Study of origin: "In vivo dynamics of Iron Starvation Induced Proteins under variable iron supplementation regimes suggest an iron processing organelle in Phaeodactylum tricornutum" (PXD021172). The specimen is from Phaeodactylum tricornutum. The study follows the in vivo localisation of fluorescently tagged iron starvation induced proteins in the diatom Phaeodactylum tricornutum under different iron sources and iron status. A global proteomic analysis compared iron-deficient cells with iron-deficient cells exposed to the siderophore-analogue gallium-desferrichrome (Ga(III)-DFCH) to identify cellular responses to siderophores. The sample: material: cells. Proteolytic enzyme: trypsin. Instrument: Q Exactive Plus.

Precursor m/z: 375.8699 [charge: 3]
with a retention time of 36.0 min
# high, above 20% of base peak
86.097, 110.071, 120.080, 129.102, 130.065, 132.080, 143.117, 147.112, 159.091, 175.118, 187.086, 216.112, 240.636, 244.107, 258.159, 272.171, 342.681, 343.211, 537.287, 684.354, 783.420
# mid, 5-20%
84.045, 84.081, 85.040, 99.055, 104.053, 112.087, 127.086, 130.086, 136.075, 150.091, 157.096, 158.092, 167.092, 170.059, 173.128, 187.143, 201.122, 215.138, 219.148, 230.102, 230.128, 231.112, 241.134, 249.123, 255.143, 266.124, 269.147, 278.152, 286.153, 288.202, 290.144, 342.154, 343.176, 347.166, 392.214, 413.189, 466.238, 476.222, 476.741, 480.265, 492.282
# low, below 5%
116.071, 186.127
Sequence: VGWVFGHAPR
Reliability: 99%
Theoretical neutral mass: 1124.5879 Da
Error: -0.1 ppm
Cleavages seen: 8 of 9
Protein: MPN domain-containing protein (PTTT1_LOCUS44252, A0A8J9TKL9)
Organism: Phaeodactylum tricornutum
Order not fixed by the main ion series: V1-G2
Peak identities: 110.071 -> immonium H; 112.087 -> immonium R-17; 120.080 -> immonium F; 129.102 -> a2; 157.096 -> b2; 158.092 -> y1-17; 159.091 -> immonium W; 175.118 -> y1; 216.112 -> GW-28 internal; 240.636 -> y4^2+; 244.107 -> GW internal; 255.143 -> y2-17; 258.159 -> WV-28 internal; 266.124 -> GHA internal; 269.147 -> y5^2+; 272.171 -> y2; 286.153 -> WV internal; 342.154 -> FGH internal; 342.681 -> y6^2+; 343.176 -> b3; 343.211 -> y3; 392.214 -> y7^2+; 413.189 -> FGHA internal; 476.741 -> y8-17^2+; 480.265 -> y4; 537.287 -> y5; 684.354 -> y6; 783.420 -> y7